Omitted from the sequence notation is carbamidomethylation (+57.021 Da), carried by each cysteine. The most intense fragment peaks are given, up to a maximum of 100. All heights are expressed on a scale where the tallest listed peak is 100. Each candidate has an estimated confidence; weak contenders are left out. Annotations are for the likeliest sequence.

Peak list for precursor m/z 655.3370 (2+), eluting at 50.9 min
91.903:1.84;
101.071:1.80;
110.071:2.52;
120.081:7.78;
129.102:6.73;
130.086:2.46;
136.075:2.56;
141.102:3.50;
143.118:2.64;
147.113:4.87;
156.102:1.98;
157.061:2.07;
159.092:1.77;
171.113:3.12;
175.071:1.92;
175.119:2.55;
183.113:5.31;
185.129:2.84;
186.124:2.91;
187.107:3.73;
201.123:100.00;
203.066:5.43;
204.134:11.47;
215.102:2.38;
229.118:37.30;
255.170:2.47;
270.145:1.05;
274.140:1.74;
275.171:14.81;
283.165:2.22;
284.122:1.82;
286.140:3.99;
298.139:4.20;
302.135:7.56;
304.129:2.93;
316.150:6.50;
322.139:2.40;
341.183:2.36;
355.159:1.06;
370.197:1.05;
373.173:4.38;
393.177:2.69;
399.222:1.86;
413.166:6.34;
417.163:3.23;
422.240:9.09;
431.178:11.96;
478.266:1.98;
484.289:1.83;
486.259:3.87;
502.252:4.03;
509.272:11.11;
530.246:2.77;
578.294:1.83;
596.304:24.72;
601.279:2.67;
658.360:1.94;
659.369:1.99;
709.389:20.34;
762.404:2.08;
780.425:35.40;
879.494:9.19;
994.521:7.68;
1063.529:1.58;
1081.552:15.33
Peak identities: y1 147.11 | y2 204.13 | y3 275.17 | y4 422.24 | y5 509.27 | y6 596.30 | y7 709.39 | y8 780.43 | y9 879.49 | y10 994.52 | y11 1081.55 | b2 229.12 | b3 316.15 | b4 431.18 | b5 530.25 | b6 601.28 | y1-H2O 129.10 | y1-NH3 130.09 | y2-H2O 186.12 | y2-NH3 187.11 | y6-H2O 578.29 | b3-H2O 298.14 | b4-H2O 413.17 | a2 201.12 | a5 502.25 | internal VA-CO 143.12 | internal SS-H2O 157.06 | internal VA 171.11 | internal SS 175.07 | internal AL 185.13 | internal SD 203.07 | internal DV 215.10 | internal SDV-H2O 284.12 | internal DVA 286.14 | internal SDV 302.14 | internal SSF-H2O 304.13 | internal SSF 322.14 | internal SDVA 373.17 | internal SSFA 393.18 | internal DVAL 399.22 | immonium F 120.08
Leading candidate: DLSDVALSSFAGK, 99%
Mods: none
Formula: C57H92N14O21
Calculated mass: 1308.6561 Da
Error: +2.5 ppm
Matched intensity: 88%
Cleavages seen: 11 of 12
Observed mass: 1308.659 Da

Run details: For digestion, trypsin was used. The fragmentation method was HCD, and the measurements were made on Q Exactive HF.